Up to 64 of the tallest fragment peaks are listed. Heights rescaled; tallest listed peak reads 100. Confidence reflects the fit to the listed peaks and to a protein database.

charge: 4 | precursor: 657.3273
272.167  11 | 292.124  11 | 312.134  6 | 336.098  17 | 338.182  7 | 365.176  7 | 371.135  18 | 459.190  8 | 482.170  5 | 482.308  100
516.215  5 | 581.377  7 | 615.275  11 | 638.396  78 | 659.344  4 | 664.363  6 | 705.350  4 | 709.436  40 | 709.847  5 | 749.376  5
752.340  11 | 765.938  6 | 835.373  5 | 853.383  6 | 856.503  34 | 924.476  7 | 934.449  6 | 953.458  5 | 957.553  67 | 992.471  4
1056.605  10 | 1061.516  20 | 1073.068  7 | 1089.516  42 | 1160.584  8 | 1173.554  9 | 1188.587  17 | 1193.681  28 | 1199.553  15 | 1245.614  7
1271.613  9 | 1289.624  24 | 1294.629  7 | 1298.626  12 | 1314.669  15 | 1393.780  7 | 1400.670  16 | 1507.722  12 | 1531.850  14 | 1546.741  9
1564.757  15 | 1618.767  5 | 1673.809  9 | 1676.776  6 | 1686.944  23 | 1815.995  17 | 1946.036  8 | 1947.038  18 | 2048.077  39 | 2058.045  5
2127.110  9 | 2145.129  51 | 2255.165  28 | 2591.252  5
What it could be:
* CSYQPTMEGVHTVHVTFAGVPIPR (very high)
Modifications: none | Molecular formula: C117H180N32O33S2 | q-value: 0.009 | Taxon: Homo sapiens | Neutral mass: 2625.280 Da | Residues whose order the peaks leave open: C1-Q4, G9-V10, H11-V13, H14-V15, P21-R24
Assignments:
482.31 → y4
581.38 → y5
638.40 → y6
709.44 → y7
856.50 → y8
957.55 → y9
1193.68 → y11
765.94 → y14++
1686.94 → y16
1816.00 → y17
1947.04 → y18
2048.08 → y19
2145.13 → y20
1073.07 → y20++
482.17 → b4
835.37 → b15++
2127.11 → y20-H2O
2255.17 → y21-H2O
336.10 → b3-H2O
338.18 → internal VHT
459.19 → internal PTME
516.22 → internal PTMEG

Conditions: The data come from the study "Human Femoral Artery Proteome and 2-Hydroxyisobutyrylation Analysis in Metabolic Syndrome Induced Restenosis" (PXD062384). In terms of species, the sample is from Homo sapiens. Peptides were generated by digestion with trypsin. Measurements were performed with timsTOF Pro as the instrument. Where isotope peaks gave a fragment's charge, it was converted to its singly charged m/z.